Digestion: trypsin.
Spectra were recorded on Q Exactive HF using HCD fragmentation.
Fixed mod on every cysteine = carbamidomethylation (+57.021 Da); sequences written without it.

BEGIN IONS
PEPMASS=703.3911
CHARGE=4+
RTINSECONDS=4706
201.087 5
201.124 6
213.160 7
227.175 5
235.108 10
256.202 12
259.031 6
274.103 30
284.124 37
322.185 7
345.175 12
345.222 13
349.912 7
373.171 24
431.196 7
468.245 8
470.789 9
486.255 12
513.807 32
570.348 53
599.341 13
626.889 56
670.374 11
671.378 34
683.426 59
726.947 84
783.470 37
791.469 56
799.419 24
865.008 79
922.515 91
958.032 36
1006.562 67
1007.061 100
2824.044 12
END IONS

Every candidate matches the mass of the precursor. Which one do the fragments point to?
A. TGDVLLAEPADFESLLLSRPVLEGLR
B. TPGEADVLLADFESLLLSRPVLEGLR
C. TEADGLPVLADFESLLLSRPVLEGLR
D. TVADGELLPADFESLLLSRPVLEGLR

A, i.e. TGDVLLAEPADFESLLLSRPVLEGLR. Tally of matched b and y ions: 19 for A, 11 for B, 11 for C and 15 for D.

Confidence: almost certain
Identified fragments: y18 2+ iso1 = 1007.061; y16 2+ = 922.515; y13 2+ = 726.947; y15 2+ = 865.008; y18 2+ = 1006.562; y12 2+ = 683.426; y11 2+ = 626.889; y14 2+ = 791.469; y10 2+ = 570.348; PAD internal = 284.124; y7 = 783.470; y17 2+ = 958.032; y18 3+ = 671.378; y9 2+ = 513.807; b3 = 274.103; b4 = 373.171; b8 = 799.419; b6 = 599.341; y3 = 345.222; b5 = 486.255; a4 = 345.175; b7 = 670.374; b5-H2O = 468.245; VL internal = 213.160; SL internal = 201.124; LL internal = 227.175; AE internal = 201.087